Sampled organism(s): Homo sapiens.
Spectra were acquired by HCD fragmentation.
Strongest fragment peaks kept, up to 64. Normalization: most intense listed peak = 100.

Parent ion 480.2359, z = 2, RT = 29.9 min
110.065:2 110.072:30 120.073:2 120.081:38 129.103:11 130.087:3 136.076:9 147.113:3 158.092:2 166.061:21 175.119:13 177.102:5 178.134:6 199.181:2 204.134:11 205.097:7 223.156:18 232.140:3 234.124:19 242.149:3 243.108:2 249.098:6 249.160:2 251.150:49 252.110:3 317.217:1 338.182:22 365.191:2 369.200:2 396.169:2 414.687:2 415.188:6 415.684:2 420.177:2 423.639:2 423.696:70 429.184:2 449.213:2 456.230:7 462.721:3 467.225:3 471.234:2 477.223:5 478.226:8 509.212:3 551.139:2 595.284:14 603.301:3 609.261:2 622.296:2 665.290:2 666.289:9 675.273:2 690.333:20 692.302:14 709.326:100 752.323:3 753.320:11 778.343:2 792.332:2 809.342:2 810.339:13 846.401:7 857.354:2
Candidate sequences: {"LHNQEYR": 0.99}
Mods: none
Theoretical neutral mass: 958.4621 Da
Precursor error: -5.0 ppm
Intensity explained: 58%
From protein: Procathepsin L (CTSL, P07711)
Position in protein: 61-67
Species: Homo sapiens
Residues the ladder does not order: none
Marked peaks: 110.072 = immonium H, 136.076 = immonium Y, 158.092 = y1-NH3+, 175.119 = y1+, 223.156 = a2+, 243.108 = NQ internal, 251.150 = b2+, 252.110 = HN internal, 338.182 = y2+, 365.191 = b3+, 414.687 = y6-H2O++, 423.696 = y6++, 449.213 = y3-H2O+, 467.225 = y3+, 471.234 = precursor-H2O++, 509.212 = HNQE internal, 595.284 = y4+, 622.296 = b5+, 692.302 = y5-NH3+, 709.326 = y5+